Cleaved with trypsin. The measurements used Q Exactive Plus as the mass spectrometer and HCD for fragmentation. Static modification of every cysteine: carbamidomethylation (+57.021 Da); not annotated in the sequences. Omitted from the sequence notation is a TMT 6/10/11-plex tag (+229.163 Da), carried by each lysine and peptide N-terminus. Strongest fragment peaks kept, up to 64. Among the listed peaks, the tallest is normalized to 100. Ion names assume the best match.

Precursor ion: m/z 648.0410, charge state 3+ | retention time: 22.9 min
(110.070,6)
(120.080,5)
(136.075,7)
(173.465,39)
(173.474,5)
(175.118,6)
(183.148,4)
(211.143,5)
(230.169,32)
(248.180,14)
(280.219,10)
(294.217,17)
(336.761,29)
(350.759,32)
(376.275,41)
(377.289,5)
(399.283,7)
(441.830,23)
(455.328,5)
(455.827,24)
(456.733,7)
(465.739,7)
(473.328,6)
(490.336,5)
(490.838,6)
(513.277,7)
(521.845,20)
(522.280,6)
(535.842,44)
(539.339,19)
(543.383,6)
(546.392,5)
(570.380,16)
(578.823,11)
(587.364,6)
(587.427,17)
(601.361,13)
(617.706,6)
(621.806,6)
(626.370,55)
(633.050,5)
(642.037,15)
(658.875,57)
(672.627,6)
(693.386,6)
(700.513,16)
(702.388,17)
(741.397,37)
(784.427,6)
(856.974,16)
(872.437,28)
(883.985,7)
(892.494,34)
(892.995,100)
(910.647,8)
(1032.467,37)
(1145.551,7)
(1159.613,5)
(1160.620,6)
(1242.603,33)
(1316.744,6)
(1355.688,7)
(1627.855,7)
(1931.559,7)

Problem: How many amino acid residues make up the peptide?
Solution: A total of 10 residues.

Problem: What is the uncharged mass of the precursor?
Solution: In daltons, 1941.101, from (m/z − 1.00728) × 3.

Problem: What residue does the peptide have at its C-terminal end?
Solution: Lysine (K).

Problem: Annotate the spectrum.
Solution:
376.275  y1 +K
539.339  y2 +Y
626.370  y3 +S
741.397  y4 +D
872.437  y5 +M
1032.467  y6 +C
1145.551  y7 +L
1242.603  y8 +P
621.806  y8^2
1355.688  y9 +L
587.427  b1 +K
294.217  b1^2
700.513  b2 +L
350.759  b2^2
399.283  b3^2 +P
910.647  b4 +L
455.827  b4^2
535.842  b5^2 +C
601.361  b6^2 +M
1316.744  b7 +D
658.875  b7^2
702.388  b8^2 +S
693.386  b8-18^2
642.037  precursor-18^3
183.148  int. LP-28
211.143  int. LP
136.075  imm. Y
230.169  whole tag

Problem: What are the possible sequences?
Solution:
#1 KLPLCMDSYK 0.99

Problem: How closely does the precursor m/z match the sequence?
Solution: Calc. m/z 648.0418, error -1.3 ppm.

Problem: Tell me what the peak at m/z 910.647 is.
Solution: m/z 910.647: b4, the first 4 residues (KLPL), charge 1+.

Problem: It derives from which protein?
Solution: Carnitine O-acetyltransferase, mitochondrial (CTHT_0034140, G0S646, Chaetomium thermophilum), residues 162 to 171.

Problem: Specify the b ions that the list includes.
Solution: b1, b2, b3, b4, b5, b6, b7 and b8.